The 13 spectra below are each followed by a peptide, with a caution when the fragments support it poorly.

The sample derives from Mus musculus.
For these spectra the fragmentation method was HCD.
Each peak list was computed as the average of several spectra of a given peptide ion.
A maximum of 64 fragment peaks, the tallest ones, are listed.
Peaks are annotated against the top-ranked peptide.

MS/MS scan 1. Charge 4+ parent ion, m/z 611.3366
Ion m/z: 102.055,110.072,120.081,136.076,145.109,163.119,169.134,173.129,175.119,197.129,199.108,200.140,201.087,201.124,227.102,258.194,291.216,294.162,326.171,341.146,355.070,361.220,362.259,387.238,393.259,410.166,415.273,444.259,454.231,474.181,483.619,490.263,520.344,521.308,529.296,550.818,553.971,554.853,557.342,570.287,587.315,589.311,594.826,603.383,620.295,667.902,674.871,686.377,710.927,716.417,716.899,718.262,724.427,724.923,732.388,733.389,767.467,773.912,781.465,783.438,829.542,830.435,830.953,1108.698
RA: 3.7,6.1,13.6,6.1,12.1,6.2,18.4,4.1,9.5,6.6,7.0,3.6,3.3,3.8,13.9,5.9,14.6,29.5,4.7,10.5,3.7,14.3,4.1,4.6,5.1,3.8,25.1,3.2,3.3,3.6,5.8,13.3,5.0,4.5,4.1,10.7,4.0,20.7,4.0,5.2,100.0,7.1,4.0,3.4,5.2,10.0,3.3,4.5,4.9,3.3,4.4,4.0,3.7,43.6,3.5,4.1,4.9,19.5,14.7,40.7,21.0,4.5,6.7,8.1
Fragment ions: 102.055 -> immonium E, 145.109 -> tag ion, 169.134 -> int. PV-CO, 175.119 -> y(1), 197.129 -> int. PV, 199.108 -> int. PE-CO, 227.102 -> int. PE, 258.194 -> b(1), 294.162 -> y(5)(2+), 326.171 -> int. VPE, 341.146 -> int. PEN, 361.220 -> y(3), 387.238 -> b(2), 415.273 -> b(5)(2+), 444.259 -> b(3), 454.231 -> int. PENL, 490.263 -> y(4), 520.344 -> b(7)(2+), 554.853 -> b(8)-H3PO4(2+), 557.342 -> b(4), 587.315 -> y(5), 603.383 -> b(9)-H3PO4(2+), 667.902 -> b(10)-H3PO4(2+), 686.377 -> y(6), 724.923 -> b(11)-H3PO4(2+), 773.912 -> b(11)(2+), 781.465 -> b(12)-H3PO4(2+), 783.438 -> y(7), 829.542 -> b(5), 1108.698 -> b(8)-H3PO4
Shortlist:
1. [iTRAQ4plex]-LEGLK[iTRAQ4plex]PLS[Phospho]PENLPVPEVSR, probability 99%
Matched intensity: 73%

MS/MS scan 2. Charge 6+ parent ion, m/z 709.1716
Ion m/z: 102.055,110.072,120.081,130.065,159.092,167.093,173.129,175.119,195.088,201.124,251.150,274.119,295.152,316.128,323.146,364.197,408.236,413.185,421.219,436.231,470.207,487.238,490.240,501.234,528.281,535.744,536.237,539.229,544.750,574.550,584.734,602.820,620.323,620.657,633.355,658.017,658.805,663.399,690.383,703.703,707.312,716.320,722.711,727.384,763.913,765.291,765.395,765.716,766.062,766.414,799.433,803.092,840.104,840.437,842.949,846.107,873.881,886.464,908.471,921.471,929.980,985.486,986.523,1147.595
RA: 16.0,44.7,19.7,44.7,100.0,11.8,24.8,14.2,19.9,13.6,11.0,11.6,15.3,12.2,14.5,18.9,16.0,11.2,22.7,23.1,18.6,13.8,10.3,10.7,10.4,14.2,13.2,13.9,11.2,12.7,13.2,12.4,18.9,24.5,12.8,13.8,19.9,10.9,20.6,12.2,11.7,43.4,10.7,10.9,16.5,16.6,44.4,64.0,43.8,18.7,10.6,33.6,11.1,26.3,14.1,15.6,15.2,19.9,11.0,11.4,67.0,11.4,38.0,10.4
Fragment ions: 102.055 -> immonium E, 110.072 -> immonium H, 120.081 -> immonium F, 159.092 -> immonium W, 167.093 -> int. GH-CO, 173.129 -> int. SL-CO, 175.119 -> y(1), 195.088 -> int. GH, 201.124 -> int. SL, 251.150 -> int. HL, 316.128 -> int. WE, 323.146 -> int. GAGH, 584.734 -> b(8)-NH3(2+), 620.323 -> y(14)(3+), 620.657 -> y(14)(3+) iso1, 633.355 -> y(8)(2+), 658.017 -> y(15)(3+), 663.399 -> y(4), 690.383 -> y(9)(2+), 703.703 -> y(16)(3+), 722.711 -> y(17)(3+), 763.913 -> y(10)(2+), 765.395 -> y(19)(3+), 799.433 -> y(11)(2+), 803.092 -> y(20)(3+), 842.949 -> y(12)(2+), 846.107 -> y(21)(3+), 886.464 -> y(13)(2+), 921.471 -> y(14)-NH3(2+), 929.980 -> y(14)(2+), 986.523 -> y(15)(2+), 1147.595 -> y(19)(2+)
Shortlist:
1. [iTRAQ4plex]-RLS[Phospho]ENNC[Carbamidomethyl]SLDDWEIGAGHLSSSAFNSEK[iTRAQ4plex]NESK[iTRAQ4plex]R, probability 55%
2. [iTRAQ4plex]-RLSENNC[Carbamidomethyl]S[Phospho]LDDWEIGAGHLSSSAFNSEK[iTRAQ4plex]NESK[iTRAQ4plex]R, probability 40%
The site of the modification is ambiguous.

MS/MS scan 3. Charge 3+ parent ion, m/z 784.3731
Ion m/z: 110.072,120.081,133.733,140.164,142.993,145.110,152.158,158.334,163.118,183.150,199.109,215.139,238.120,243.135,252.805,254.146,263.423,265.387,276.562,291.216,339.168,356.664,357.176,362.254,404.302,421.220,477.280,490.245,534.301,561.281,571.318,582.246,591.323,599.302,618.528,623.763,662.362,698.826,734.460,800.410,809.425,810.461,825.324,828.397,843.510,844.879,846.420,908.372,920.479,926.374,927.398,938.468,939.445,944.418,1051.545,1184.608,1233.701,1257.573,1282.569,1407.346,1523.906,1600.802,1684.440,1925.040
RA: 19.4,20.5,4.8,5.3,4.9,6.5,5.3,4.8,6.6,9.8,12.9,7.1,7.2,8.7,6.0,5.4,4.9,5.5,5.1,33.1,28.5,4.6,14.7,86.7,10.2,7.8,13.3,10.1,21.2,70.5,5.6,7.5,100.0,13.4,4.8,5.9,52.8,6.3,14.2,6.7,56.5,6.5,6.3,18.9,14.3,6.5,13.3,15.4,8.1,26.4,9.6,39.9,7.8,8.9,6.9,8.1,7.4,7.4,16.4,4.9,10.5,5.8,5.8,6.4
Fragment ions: 120.081 -> immonium F, 145.110 -> tag ion, 199.109 -> int. TP, 215.139 -> int. TL, 243.135 -> int. LE, 291.216 -> y(1), 357.176 -> int. APST, 362.254 -> y(2), 421.220 -> b(2), 477.280 -> y(3), 490.245 -> b(3)-H3PO4, 534.301 -> y(4), 561.281 -> b(4)-H3PO4, 591.323 -> y(5), 599.302 -> int. PTGTLE, 662.362 -> y(6), 809.425 -> y(7), 825.324 -> b(6)-H2O, 846.420 -> b(7)-H3PO4, 920.479 -> y(8)-H2O, 926.374 -> b(7)-H2O, 938.468 -> y(8), 1051.545 -> y(9), 1282.569 -> b(11)-H2O
Shortlist:
1. [iTRAQ4plex]-EFS[Phospho]APSTPTGTLEFAGGDAK[iTRAQ4plex], probability 95%
Matched intensity: 66%

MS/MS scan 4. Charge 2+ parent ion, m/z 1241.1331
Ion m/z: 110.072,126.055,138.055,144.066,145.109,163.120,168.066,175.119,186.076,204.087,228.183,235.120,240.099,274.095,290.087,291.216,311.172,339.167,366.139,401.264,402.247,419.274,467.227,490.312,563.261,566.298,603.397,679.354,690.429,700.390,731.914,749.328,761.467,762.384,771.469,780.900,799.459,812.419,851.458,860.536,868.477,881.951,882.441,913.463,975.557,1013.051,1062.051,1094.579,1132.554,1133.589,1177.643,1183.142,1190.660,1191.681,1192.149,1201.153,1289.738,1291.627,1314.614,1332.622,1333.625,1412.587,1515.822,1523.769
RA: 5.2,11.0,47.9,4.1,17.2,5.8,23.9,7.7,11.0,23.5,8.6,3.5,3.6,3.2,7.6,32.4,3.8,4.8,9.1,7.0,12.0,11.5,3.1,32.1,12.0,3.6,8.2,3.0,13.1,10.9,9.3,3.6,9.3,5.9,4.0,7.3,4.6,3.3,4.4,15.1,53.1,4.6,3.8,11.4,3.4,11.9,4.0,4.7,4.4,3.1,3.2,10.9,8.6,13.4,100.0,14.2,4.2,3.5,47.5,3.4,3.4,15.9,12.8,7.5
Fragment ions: 145.109 -> tag ion, 291.216 -> y(1), 401.264 -> y(2)-H2O, 402.247 -> y(2)-NH3, 419.274 -> y(2), 490.312 -> y(3), 603.397 -> y(4), 690.429 -> y(5), 700.390 -> b(5), 761.467 -> y(6), 762.384 -> b(14)-H3PO4(2+), 771.469 -> a(6), 799.459 -> b(6), 860.536 -> y(7), 868.477 -> b(7)-H3PO4, 882.441 -> y(16)-H2O(2+), 975.557 -> y(8), 1013.051 -> y(19)-H3PO4(2+), 1062.051 -> y(19)(2+), 1094.579 -> b(9)-H3PO4, 1190.660 -> y(11), 1192.149 -> prec-H3PO4(2+), 1289.738 -> y(12), 1291.627 -> b(10), 1515.822 -> y(14), 1523.769 -> b(14)-H3PO4
Shortlist:
1. [iTRAQ4plex]-VDNARVS[Phospho]PEVGSADVASIAQK[iTRAQ4plex], probability 99%
Matched intensity: 52%

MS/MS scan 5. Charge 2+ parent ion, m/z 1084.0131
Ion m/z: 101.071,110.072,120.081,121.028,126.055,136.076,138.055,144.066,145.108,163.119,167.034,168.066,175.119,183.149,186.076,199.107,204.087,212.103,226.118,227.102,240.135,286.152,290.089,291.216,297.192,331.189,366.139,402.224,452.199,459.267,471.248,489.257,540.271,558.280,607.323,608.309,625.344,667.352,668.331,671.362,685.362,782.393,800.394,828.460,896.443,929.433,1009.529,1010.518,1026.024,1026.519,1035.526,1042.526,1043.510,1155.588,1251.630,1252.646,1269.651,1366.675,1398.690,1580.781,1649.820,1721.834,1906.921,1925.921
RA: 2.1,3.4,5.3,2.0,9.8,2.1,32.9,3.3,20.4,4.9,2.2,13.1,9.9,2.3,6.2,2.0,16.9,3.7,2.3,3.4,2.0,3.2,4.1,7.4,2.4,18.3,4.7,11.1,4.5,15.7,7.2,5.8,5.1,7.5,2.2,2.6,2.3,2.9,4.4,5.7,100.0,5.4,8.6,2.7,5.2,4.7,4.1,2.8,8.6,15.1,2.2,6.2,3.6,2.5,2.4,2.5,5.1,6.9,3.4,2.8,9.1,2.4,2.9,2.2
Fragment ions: 101.071 -> immonium Q, 145.108 -> tag ion, 175.119 -> y(1), 199.107 -> int. PE-CO, 227.102 -> int. PE, 286.152 -> y(2)-NH3, 331.189 -> b(1), 402.224 -> b(2), 459.267 -> y(4), 471.248 -> b(3)-H2O, 489.257 -> b(3), 558.280 -> b(4)-H3PO4, 667.352 -> y(6)-H2O, 668.331 -> y(6)-NH3, 671.362 -> b(5)-H3PO4, 685.362 -> y(6), 800.394 -> y(7), 929.433 -> y(8), 1042.526 -> y(9), 1155.588 -> y(10), 1251.630 -> y(11)-H2O, 1252.646 -> y(11)-H2O iso1, 1269.651 -> y(11), 1398.690 -> y(12), 1580.781 -> y(14)-H3PO4
Shortlist:
1. [iTRAQ4plex]-WASS[Phospho]LENLLEDPEGVQR, probability 90%
2. [iTRAQ4plex]-WAS[Phospho]SLENLLEDPEGVQR, probability 5%
The site of the modification is ambiguous.
Matched intensity: 54%

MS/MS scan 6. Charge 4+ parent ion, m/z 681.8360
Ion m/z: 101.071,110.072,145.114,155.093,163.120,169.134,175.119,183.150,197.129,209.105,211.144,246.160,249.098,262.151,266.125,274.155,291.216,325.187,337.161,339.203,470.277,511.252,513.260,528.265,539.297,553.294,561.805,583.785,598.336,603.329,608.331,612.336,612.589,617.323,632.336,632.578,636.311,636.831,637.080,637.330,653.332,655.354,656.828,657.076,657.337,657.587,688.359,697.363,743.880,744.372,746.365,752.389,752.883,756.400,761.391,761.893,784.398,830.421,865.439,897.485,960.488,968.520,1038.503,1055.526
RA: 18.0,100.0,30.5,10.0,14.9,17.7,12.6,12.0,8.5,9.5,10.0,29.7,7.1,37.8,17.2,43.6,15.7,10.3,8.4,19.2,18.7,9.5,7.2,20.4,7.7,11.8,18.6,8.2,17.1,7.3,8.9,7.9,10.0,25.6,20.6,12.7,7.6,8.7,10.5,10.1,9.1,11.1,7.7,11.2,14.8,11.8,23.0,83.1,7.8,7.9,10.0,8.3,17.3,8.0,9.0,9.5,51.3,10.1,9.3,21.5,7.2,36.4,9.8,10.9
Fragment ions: 101.071 -> immonium Q, 110.072 -> immonium H, 169.134 -> int. PV-CO, 175.119 -> y(1), 183.150 -> int. PL-CO, 197.129 -> int. PV, 209.105 -> int. AH, 211.144 -> int. PL, 246.160 -> a(1), 262.151 -> y(2), 266.125 -> int. HQ, 274.155 -> b(1), 325.187 -> int. PVQ, 337.161 -> int. AHQ, 339.203 -> int. QPL, 470.277 -> b(3), 511.252 -> int. PVQGE, 528.265 -> y(10)-H3PO4(2+), 553.294 -> b(9)(2+), 598.336 -> b(4), 617.323 -> b(10)(2+), 655.354 -> b(5), 657.337 -> prec-H3PO4(4+), 657.587 -> prec-H3PO4(4+) iso1, 697.363 -> y(13)-H3PO4(2+), 746.365 -> y(13)(2+), 756.400 -> a(6), 761.391 -> y(14)-H3PO4(2+), 761.893 -> y(14)-H3PO4(2+) iso1, 784.398 -> b(6), 865.439 -> y(16)-H3PO4(2+), 897.485 -> b(7), 968.520 -> b(8), 1055.526 -> y(10)-H3PO4
Shortlist:
1. [iTRAQ4plex]-EPVQGEIAHQPLQPTGPS[Phospho]SRESR, probability 40%
2. [iTRAQ4plex]-EPVQGEIAHQPLQPTGPSS[Phospho]RESR, probability 35%
3. [iTRAQ4plex]-EPVQGEIAHQPLQPT[Phospho]GPSSRESR, probability 15%
4. [iTRAQ4plex]-EPVQGEIAHQPLQPTGPSSRES[Phospho]R, probability 5%
The site of the modification is ambiguous.

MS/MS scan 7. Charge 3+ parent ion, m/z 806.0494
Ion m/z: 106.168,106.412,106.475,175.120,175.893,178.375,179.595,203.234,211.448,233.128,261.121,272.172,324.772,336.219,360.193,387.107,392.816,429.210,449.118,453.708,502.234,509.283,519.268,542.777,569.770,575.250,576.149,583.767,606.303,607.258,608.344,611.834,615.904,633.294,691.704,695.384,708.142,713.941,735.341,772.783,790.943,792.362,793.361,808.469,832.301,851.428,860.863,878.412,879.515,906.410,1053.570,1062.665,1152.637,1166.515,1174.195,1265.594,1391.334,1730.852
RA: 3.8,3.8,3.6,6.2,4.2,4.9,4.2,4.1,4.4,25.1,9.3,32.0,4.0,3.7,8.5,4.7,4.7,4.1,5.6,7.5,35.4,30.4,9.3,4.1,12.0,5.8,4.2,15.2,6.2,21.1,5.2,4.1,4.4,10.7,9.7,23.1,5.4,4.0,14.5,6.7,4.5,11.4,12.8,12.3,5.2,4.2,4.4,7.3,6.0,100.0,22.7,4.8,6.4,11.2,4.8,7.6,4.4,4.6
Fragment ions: 175.120 -> y(1), 233.128 -> int. PY-CO, 261.121 -> int. PY, 272.172 -> y(2), 360.193 -> int. PYV, 509.283 -> y(5)-H3PO4, 519.268 -> b(3), 606.303 -> b(4), 607.258 -> y(5), 608.344 -> y(6)-H3PO4, 633.294 -> y(18)(3+), 695.384 -> y(7)-H3PO4, 735.341 -> b(5), 792.362 -> b(6), 793.361 -> y(7), 808.469 -> y(8)-H3PO4, 878.412 -> a(7), 879.515 -> y(9)-H3PO4, 906.410 -> b(7), 1053.570 -> y(11)-H3PO4, 1152.637 -> y(12)-H3PO4, 1166.515 -> b(9), 1265.594 -> b(10)
Shortlist:
1. [iTRAQ4plex]-TC[Carbamidomethyl]LSEGNPYVSSALSVPAS[Phospho]PR, probability 99%
Matched intensity: 65%

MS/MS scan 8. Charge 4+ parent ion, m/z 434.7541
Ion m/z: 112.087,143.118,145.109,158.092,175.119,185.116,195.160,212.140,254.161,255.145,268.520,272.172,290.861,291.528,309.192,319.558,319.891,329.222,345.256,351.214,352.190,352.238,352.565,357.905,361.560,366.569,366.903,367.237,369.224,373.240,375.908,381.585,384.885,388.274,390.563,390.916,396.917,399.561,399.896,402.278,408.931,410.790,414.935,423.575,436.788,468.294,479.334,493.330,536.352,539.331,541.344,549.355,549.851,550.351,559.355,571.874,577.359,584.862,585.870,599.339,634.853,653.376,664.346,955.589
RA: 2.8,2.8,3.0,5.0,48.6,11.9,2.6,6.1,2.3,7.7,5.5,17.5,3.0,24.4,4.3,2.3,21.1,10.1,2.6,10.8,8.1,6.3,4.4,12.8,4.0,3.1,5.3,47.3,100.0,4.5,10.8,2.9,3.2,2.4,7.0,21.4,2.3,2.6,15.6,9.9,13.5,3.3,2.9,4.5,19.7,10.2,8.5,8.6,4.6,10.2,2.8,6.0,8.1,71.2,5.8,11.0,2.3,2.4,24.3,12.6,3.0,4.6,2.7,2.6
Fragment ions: 112.087 -> immonium R-NH3, 145.109 -> tag ion, 158.092 -> y(1)-NH3, 175.119 -> y(1), 185.116 -> y(3)(2+), 254.161 -> y(2)-H2O, 255.145 -> y(2)-NH3, 268.520 -> b(3)(3+), 272.172 -> y(2), 345.256 -> b(2)(2+), 351.214 -> y(3)-H2O, 369.224 -> y(3), 399.896 -> b(6)(3+), 402.278 -> b(3)(2+), 423.575 -> b(7)(3+), 436.788 -> b(4)-H3PO4(2+), 468.294 -> y(4), 493.330 -> b(5)-H3PO4(2+), 539.331 -> y(5), 550.351 -> b(6)-H3PO4(2+), 585.870 -> b(7)-H3PO4(2+), 599.339 -> b(6)(2+), 634.853 -> b(7)(2+), 653.376 -> y(6)
Shortlist:
1. [iTRAQ4plex]-K[iTRAQ4plex]K[iTRAQ4plex]NS[Phospho]LNAVPPR, probability 99%
Matched intensity: 58%

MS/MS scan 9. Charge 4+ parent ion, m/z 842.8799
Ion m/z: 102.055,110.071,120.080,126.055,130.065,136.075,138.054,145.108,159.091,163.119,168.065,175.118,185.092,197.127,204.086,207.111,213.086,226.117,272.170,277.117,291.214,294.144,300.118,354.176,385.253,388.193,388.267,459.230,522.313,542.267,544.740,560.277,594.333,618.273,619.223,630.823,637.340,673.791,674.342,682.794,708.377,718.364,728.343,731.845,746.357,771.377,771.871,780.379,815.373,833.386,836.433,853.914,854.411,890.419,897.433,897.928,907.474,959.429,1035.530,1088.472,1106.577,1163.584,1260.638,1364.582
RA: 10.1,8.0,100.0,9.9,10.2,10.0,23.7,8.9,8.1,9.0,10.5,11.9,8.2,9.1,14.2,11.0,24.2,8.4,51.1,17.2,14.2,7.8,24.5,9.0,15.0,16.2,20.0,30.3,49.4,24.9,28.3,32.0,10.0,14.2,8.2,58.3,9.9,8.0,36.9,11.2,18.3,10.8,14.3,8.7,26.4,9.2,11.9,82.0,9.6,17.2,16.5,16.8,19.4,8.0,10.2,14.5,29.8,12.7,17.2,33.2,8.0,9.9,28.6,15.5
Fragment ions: 102.055 -> immonium E, 110.071 -> immonium H, 120.080 -> immonium F, 145.108 -> tag ion, 159.091 -> immonium W, 175.118 -> y(1), 185.092 -> int. SP, 213.086 -> int. PD, 226.117 -> int. PGA, 272.170 -> y(2), 277.117 -> int. EF, 300.118 -> int. PDS, 354.176 -> int. PGAQ, 385.253 -> y(3), 388.193 -> b(3), 459.230 -> b(4), 522.313 -> y(4), 542.267 -> b(5)-H2O, 560.277 -> b(5), 630.823 -> y(12)(2+), 637.340 -> y(5), 674.342 -> y(13)(2+), 708.377 -> y(6), 718.364 -> a(6), 731.845 -> y(14)(2+), 746.357 -> b(6), 771.871 -> y(15)-NH3(2+), 780.379 -> y(15)(2+), 815.373 -> b(7)-H2O, 833.386 -> b(7), 836.433 -> y(7), 853.914 -> y(16)(2+), 854.411 -> y(16)(2+) iso1, 897.433 -> y(17)(2+), 897.928 -> y(17)(2+) iso1, 907.474 -> y(8), 959.429 -> b(9)-H3PO4, 1035.530 -> y(9), 1088.472 -> b(10)-H3PO4, 1106.577 -> y(10), 1163.584 -> y(11), 1260.638 -> y(12), 1364.582 -> b(12)-H3PO4
Shortlist:
1. [iTRAQ4plex]-GGEATWSGS[Phospho]EFEISFPDSPGAQAQADHLPR, probability 98%
Matched intensity: 79%

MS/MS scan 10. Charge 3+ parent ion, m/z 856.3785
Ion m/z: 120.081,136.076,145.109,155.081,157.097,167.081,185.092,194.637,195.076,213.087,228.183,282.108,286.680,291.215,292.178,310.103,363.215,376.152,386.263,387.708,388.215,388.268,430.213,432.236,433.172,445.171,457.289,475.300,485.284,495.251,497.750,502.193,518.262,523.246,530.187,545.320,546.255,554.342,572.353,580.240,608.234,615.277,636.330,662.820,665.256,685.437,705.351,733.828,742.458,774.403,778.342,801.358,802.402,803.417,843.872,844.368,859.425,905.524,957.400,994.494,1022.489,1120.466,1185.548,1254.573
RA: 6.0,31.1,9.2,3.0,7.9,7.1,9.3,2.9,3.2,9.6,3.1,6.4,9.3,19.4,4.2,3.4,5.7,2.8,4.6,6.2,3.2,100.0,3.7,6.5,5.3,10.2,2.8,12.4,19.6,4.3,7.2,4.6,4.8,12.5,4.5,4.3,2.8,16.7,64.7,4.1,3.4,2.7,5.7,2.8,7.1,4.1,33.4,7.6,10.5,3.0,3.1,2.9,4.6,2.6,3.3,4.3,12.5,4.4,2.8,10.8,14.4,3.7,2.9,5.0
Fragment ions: 120.081 -> immonium F, 136.076 -> immonium Y, 145.109 -> tag ion, 155.081 -> int. PG, 157.097 -> int. PS-CO, 167.081 -> int. PS-H2O, 185.092 -> int. PS, 194.637 -> y(2)(2+), 213.087 -> int. PD, 286.680 -> y(4)(2+), 291.215 -> y(1), 292.178 -> b(1), 363.215 -> b(2), 376.152 -> int. PDY, 388.268 -> y(2), 433.172 -> int. PDYG, 457.289 -> y(3)-H2O, 475.300 -> y(3), 495.251 -> a(3), 523.246 -> b(3), 546.255 -> int. PDYGI, 554.342 -> y(4)-H2O, 572.353 -> y(4), 636.330 -> b(4), 685.437 -> y(5), 705.351 -> b(5)-H3PO4, 742.458 -> y(6), 802.402 -> b(6)-H3PO4, 803.417 -> b(6)-H3PO4 iso1, 859.425 -> b(7)-H3PO4, 905.524 -> y(7), 957.400 -> b(7), 1022.489 -> b(8)-H3PO4, 1120.466 -> b(8), 1185.548 -> b(9)-H3PO4
Shortlist:
1. [iTRAQ4plex]-FAC[Carbamidomethyl]LS[Phospho]PGYYS[Phospho]PDYGIPSPK[iTRAQ4plex], probability 98%
Matched intensity: 74%

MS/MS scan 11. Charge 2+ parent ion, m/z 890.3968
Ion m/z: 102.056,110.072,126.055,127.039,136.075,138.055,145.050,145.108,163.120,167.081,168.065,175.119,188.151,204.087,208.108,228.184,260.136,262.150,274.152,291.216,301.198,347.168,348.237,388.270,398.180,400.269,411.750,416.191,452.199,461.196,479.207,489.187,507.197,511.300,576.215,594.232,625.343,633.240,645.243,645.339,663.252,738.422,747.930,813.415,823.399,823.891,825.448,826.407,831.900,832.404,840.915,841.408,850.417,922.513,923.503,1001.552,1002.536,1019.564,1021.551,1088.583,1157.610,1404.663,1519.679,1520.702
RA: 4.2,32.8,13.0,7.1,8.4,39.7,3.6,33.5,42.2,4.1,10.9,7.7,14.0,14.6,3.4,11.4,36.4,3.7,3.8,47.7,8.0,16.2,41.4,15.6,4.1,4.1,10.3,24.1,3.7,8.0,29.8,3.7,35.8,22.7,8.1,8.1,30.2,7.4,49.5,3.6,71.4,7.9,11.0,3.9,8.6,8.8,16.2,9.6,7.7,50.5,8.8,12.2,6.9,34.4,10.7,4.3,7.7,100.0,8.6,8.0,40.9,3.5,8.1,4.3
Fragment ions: 136.075 -> immonium Y, 145.108 -> tag ion, 260.136 -> b(1), 291.216 -> y(1), 347.168 -> b(2), 348.237 -> y(2), 479.207 -> a(3), 489.187 -> b(3)-H2O, 507.197 -> b(3), 511.300 -> y(3), 576.215 -> b(4)-H2O, 594.232 -> b(4), 625.343 -> y(4), 663.252 -> b(5)-H3PO4, 738.422 -> y(5), 841.408 -> prec-H3PO4(2+), 922.513 -> y(7), 923.503 -> y(7) iso1, 1001.552 -> y(8)-H2O, 1002.536 -> y(8)-NH3, 1019.564 -> y(8), 1088.583 -> y(9)-H3PO4
Shortlist:
1. [iTRAQ4plex]-DSC[Carbamidomethyl]SS[Phospho]PPSLNYGK[iTRAQ4plex], probability 99%
Matched intensity: 51%

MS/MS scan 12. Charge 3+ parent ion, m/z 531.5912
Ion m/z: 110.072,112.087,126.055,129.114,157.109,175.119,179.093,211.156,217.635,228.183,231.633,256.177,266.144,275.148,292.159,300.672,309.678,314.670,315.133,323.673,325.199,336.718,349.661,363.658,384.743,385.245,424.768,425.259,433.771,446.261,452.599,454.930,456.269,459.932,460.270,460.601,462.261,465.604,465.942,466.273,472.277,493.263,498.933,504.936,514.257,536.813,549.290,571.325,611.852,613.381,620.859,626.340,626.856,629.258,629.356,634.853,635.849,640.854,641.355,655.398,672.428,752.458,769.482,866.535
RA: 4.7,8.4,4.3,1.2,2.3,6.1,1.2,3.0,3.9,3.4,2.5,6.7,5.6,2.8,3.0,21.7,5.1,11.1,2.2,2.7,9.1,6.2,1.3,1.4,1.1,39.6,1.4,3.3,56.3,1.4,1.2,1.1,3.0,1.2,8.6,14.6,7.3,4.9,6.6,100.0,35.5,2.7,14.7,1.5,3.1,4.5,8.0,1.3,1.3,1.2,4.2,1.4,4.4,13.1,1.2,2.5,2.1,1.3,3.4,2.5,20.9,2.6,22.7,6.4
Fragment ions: 110.072 -> immonium H, 112.087 -> immonium R-NH3, 129.114 -> immonium R, 315.133 -> b(4)-H3PO4(2+), 336.718 -> y(4)(2+), 363.658 -> b(5)-H3PO4(2+), 385.245 -> y(5)(2+), 425.259 -> y(6)-NH3(2+), 433.771 -> y(6)(2+), 498.933 -> prec-H3PO4(3+), 629.258 -> b(4)-H3PO4, 655.398 -> y(4)-NH3, 672.428 -> y(4), 752.458 -> y(5)-NH3, 769.482 -> y(5), 866.535 -> y(6)
Shortlist:
1. [iTRAQ4plex]-S[Phospho]T[Phospho]PHPPQPRK[iTRAQ4plex], probability 90%
Matched intensity: 39%

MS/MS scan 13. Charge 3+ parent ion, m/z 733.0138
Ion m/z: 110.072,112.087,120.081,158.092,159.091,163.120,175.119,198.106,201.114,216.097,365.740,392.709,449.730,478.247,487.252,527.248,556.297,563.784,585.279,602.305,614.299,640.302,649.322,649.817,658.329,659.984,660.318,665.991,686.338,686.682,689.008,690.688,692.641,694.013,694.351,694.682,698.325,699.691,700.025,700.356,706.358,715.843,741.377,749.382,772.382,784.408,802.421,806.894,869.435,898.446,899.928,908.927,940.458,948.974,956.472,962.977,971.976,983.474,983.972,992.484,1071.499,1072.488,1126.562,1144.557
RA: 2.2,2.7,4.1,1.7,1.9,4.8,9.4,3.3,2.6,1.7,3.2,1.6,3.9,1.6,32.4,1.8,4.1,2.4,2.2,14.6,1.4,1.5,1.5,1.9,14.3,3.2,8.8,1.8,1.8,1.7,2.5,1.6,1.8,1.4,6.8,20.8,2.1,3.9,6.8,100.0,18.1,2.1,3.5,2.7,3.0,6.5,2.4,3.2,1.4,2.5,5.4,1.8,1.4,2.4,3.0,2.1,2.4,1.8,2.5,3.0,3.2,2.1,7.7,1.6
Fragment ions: 112.087 -> immonium R-NH3, 158.092 -> y(1)-NH3, 159.091 -> immonium W, 175.119 -> y(1), 216.097 -> int. SQ, 392.709 -> b(6)-H3PO4(2+), 449.730 -> b(7)-H3PO4(2+), 478.247 -> y(8)-H2O(2+), 487.252 -> y(8)(2+), 556.297 -> b(4)-H3PO4, 563.784 -> b(9)-H3PO4(2+), 585.279 -> y(5)-NH3, 602.305 -> y(5), 649.322 -> y(11)-H2O(2+), 649.817 -> y(11)-NH3(2+), 658.329 -> y(11)(2+), 700.356 -> prec-H3PO4(3+), 715.843 -> y(12)(2+), 741.377 -> y(6)-NH3, 749.382 -> b(12)-H3PO4(2+), 772.382 -> y(13)(2+), 784.408 -> b(6)-H3PO4, 806.894 -> y(14)-H3PO4(2+), 869.435 -> y(7)-NH3, 898.446 -> b(7)-H3PO4, 899.928 -> y(16)-H3PO4(2+), 956.472 -> y(8)-NH3, 962.977 -> b(16)-H3PO4(2+), 1071.499 -> y(9)-NH3, 1072.488 -> y(9)-NH3 iso1, 1126.562 -> b(9)-H3PO4
Shortlist:
1. [iTRAQ4plex]-RGES[Phospho]LDNLDSQRPGSWR, probability 99%
Matched intensity: 66%